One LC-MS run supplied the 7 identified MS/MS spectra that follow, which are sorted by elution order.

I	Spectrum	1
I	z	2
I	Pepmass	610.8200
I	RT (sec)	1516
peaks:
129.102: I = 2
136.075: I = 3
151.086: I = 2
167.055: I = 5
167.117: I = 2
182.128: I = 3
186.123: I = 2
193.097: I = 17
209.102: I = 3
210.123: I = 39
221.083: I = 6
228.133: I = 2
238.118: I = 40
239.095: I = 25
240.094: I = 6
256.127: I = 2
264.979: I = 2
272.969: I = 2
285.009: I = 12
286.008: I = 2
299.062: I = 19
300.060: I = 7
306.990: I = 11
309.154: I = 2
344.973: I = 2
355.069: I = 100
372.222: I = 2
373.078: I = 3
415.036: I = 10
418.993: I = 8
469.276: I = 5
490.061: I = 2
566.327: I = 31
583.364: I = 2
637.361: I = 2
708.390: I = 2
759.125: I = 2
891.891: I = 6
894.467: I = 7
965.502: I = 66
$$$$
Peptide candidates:
1. [Acetyl]-NVAGAEAPPPQK (probable)
Neutral mass: 1219.625 Da
Labelled peaks: y1-H2O at 129.10, a2 at 228.13, b2-H2O at 238.12, b2 at 256.13, b3-H2O at 309.15, y3 at 372.22, y4 at 469.28, y5 at 566.33, y6 at 637.36, y9 at 894.47, y10 at 965.50

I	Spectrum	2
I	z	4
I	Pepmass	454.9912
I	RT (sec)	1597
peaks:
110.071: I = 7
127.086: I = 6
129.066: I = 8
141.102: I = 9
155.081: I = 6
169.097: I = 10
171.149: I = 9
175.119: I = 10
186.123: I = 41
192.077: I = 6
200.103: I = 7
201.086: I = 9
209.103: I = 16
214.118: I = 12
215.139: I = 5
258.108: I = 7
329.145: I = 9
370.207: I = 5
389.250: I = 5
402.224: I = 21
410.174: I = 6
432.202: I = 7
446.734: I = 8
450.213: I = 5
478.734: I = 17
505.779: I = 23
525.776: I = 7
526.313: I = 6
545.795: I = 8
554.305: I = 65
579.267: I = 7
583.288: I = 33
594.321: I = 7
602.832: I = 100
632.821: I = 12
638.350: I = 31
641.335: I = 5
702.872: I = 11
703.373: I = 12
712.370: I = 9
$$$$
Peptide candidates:
1. NVAGAEAPPPQKRYYR (probable)
Neutral mass: 1815.936 Da
Labelled peaks: internal AG at 129.07, internal AP-CO at 141.10, internal AP at 169.10, y1 at 175.12, a2 at 186.12, internal AGA at 200.10, internal AE at 201.09, b2 at 214.12, internal GAE at 258.11, internal AGAE at 329.15, y9^3+ at 402.22, y7^2+ at 505.78, y8-NH3^2+ at 545.80, y8^2+ at 554.31, y9-NH3^2+ at 594.32, y9^2+ at 602.83, y10^2+ at 638.35, y11^2+ at 702.87, y11^2+ M+1 at 703.37

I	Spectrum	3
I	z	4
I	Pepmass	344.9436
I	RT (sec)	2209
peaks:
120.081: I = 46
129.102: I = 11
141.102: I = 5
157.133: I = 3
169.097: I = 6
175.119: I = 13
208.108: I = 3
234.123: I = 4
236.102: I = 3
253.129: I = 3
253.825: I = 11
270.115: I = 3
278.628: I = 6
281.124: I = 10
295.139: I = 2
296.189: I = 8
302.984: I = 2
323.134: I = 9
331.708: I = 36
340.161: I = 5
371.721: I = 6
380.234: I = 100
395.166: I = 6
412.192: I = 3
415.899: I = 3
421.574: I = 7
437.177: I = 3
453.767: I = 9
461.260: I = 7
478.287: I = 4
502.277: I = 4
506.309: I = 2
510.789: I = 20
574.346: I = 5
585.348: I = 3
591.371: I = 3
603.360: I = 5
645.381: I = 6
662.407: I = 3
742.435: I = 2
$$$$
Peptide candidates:
1. NGGKNFPAIFRR (confident)
Neutral mass: 1375.745 Da
Labelled peaks: F immonium at 120.08, internal PA-CO at 141.10, internal PA at 169.10, y1 at 175.12, y6^3+ at 253.83, y4^2+ at 296.19, y5^2+ at 331.71, b4-NH3 at 340.16, y6-NH3^2+ at 371.72, y6^2+ at 380.23, y11^3+ at 421.57, y7^2+ at 453.77, y3-NH3 at 461.26, y3 at 478.29, y8-NH3^2+ at 502.28, y8^2+ at 510.79, y4-NH3 at 574.35, internal PAIFR at 585.35, y4 at 591.37, y5-NH3 at 645.38, y5 at 662.41, y6-NH3 at 742.44

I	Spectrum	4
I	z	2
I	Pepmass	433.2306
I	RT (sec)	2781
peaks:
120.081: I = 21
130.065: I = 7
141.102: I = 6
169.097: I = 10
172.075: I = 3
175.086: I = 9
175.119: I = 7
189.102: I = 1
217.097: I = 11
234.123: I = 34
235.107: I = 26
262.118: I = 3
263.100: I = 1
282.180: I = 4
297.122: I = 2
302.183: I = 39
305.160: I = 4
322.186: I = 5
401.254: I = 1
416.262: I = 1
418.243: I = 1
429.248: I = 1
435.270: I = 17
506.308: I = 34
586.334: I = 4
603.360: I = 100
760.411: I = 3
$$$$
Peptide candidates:
1. N[Deamidated]FPAIFR (confident)
Neutral mass: 864.447 Da
Labelled peaks: F immonium at 120.08, internal PA-CO at 141.10, internal PA at 169.10, y1 at 175.12, a2 at 235.11, b2 at 263.10, internal PAI at 282.18, y5^2+ at 302.18, y2-NH3 at 305.16, y2 at 322.19, y3-NH3 at 418.24, internal FPAI at 429.25, y3 at 435.27, y4 at 506.31, y5-NH3 at 586.33, y5 at 603.36

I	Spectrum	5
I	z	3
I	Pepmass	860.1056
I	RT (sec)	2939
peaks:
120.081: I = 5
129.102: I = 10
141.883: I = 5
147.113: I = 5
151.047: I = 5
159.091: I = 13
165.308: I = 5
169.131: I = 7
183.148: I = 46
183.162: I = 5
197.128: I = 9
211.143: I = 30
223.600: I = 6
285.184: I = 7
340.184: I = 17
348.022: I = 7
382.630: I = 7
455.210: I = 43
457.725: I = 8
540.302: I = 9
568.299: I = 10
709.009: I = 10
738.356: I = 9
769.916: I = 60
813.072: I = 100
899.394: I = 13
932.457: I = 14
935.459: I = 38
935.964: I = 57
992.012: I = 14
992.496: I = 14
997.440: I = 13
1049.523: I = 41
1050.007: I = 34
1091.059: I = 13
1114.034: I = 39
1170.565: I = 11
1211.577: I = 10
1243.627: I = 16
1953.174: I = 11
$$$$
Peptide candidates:
1. [Acetyl]-VPLEDLSEDPVVGHLGTSTEEGKK (probable)
Neutral mass: 2577.295 Da
Labelled peaks: y1-H2O at 129.10, y1 at 147.11, a2 at 211.14, internal PLE at 340.18, internal PLEDL at 568.30, y15^2+ at 769.92, y23^3+ at 813.07, y18^2+ at 935.46, y18^2+ M+1 at 935.96, y19^2+ at 992.01, y20^2+ at 1049.52, y21^2+ at 1114.03, y22^2+ at 1170.57, y12 at 1243.63

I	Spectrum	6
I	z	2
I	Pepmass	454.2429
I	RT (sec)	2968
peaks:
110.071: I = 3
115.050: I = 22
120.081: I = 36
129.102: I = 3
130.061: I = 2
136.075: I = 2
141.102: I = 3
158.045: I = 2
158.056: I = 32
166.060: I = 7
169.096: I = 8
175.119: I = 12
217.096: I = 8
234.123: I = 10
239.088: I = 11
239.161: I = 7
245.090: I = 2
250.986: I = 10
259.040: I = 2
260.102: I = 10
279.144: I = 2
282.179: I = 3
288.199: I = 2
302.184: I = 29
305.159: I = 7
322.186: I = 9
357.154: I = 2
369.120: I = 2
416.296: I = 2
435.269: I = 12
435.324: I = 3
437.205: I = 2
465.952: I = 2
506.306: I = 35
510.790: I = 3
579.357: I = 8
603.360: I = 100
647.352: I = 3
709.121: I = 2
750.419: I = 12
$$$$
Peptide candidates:
1. [Carbamyl]-NFPAIFR (confident)
Neutral mass: 906.471 Da
Labelled peaks: F immonium at 120.08, a1 at 130.06, internal PA-CO at 141.10, b1 at 158.06, internal PA at 169.10, y1 at 175.12, internal PAI at 282.18, y5^2+ at 302.18, y2-NH3 at 305.16, y2 at 322.19, y3 at 435.27, y4 at 506.31, y5 at 603.36, y6 at 750.42

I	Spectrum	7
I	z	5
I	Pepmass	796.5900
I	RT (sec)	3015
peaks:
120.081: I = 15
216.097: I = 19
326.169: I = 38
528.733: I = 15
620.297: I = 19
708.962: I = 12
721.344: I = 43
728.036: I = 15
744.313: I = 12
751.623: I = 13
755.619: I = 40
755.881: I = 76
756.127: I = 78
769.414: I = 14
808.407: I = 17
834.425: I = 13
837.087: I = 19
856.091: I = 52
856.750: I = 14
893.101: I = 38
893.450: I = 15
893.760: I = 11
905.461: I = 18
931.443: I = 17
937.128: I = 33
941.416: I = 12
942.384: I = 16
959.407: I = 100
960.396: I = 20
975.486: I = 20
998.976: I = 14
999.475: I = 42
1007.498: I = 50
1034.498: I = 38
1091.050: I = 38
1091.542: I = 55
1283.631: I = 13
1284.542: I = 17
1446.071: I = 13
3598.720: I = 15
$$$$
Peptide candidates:
1. SQENKGEDAPLDQGSGAILASTFSKSGSYFALTDDSKR picked at isotope +1 (probable)
Neutral mass: 3977.914 Da (M+1 peak)
Labelled peaks: F immonium at 120.08, b2 at 216.10, internal PLD at 326.17, b10^2+ at 528.73, y5 at 620.30, y6 at 721.34, y7 at 834.43, y24^3+ at 837.09, y25^3+ at 856.09, y8 at 905.46, y27^3+ at 937.13, b9-NH3 at 942.38, b9 at 959.41, y18^2+ at 998.98, y18^2+ M+1 at 999.48, y19^2+ at 1034.50, y20^2+ at 1091.05, y25^2+ at 1283.63, b12 at 1284.54

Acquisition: Organism: Homo sapiens. The digesting enzyme was trypsin. Frag. method: HCD.